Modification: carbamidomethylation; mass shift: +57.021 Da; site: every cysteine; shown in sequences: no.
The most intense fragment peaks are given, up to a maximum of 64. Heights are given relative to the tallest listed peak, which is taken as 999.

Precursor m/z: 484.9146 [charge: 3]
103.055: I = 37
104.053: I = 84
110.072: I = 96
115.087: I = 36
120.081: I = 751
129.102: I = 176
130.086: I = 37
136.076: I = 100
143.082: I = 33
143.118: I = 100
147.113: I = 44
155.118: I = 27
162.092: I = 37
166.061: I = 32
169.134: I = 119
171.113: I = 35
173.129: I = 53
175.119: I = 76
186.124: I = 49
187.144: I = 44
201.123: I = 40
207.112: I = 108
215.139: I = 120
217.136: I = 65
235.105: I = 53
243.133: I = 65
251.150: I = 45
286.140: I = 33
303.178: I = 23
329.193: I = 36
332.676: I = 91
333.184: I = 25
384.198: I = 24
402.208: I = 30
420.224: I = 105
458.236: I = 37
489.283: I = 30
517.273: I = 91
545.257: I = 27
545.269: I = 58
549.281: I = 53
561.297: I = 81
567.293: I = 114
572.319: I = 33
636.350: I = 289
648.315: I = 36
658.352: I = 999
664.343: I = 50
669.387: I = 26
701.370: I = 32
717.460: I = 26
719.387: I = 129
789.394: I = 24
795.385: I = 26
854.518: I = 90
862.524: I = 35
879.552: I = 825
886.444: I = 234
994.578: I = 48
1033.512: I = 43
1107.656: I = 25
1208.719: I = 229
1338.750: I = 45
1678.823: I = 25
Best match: FSGKFPMPGRDTI
Assignment confidence: confident
Modifications: none | Formula: C66H101N17O18S | Error: -0.8 ppm | Share of listed intensity explained: 50% | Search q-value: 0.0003 | From protein: Serine hydroxymethyltransferase (NEMVEDRAFT_v1g129467, A7SS63) | Protein positions: 458-470
Identified fragments: 561.297 = y5; 658.352 = y6; 789.394 = y7; 886.444 = y8; 1033.512 = y9; 235.105 = b2; 420.224 = b4; 567.293 = b5; 664.343 = b6; 332.676 = b6++; 795.385 = b7; 215.139 = y2-H2O; 402.208 = b4-H2O; 549.281 = b5-H2O; 207.112 = a2; 636.350 = a6; 186.124 = internal GK; 104.053 = imm(M); 120.081 = imm(F)

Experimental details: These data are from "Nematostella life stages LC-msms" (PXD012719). The sample is from Nematostella vectensis. Eggs dejellied with cysteine; lysis in 8 M urea/ammonium bicarbonate, DTT/iodoacetamide, trypsin digestion, C18 StageTip desalting; nanoUHPLC 180-min gradient on 50 cm PepMap C18, Q Exactive Plus, data-dependent top-15 HCD. Protease used: trypsin. Fragments with a clear isotope pattern were recalculated as singly charged ions.